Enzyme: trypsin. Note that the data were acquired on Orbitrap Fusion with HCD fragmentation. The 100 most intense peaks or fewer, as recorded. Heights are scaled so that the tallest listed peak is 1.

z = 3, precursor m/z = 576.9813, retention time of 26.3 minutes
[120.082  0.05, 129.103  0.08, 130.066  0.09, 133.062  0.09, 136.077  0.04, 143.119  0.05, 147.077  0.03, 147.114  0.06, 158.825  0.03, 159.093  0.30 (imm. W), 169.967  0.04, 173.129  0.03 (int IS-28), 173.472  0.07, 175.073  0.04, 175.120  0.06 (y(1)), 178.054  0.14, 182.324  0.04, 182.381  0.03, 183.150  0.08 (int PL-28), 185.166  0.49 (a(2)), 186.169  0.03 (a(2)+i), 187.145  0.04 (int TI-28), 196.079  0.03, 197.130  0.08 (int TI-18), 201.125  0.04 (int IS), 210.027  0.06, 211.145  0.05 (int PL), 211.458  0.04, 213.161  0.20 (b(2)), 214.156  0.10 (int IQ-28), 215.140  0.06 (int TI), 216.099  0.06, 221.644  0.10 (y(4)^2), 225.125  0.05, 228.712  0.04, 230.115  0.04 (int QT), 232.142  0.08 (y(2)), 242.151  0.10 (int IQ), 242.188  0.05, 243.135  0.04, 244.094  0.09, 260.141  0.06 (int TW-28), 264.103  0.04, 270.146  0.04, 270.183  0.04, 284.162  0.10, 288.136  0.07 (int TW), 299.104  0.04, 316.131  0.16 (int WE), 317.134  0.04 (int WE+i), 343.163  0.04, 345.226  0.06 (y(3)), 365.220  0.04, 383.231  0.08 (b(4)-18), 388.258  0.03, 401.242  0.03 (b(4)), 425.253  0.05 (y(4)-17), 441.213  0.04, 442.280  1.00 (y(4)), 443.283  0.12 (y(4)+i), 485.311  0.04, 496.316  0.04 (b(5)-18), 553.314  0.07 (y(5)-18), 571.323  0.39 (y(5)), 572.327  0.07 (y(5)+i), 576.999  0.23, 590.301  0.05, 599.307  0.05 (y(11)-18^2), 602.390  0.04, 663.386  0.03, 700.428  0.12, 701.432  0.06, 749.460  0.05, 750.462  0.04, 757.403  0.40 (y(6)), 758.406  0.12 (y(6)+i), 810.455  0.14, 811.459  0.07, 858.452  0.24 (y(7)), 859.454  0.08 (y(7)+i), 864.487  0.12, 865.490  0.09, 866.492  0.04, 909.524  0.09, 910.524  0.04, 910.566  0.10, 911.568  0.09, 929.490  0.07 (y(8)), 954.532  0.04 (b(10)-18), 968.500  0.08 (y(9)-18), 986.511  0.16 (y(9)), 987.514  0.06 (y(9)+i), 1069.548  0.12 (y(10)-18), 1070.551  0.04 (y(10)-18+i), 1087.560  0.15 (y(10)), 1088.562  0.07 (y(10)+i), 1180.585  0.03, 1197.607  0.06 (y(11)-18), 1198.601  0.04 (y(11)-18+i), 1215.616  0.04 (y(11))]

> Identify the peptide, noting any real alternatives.
VISTIQTGATWEPLGR
Probability correct: 99%
Other possibilities: none
Apparently also in the isolation window: NEVFQQFLK, charge 2, m/z 576.81; its peaks: 147.114: y(1); 244.094: b(2); 343.163: b(3); 663.386: y(5); 810.455: y(6); 909.524: y(7)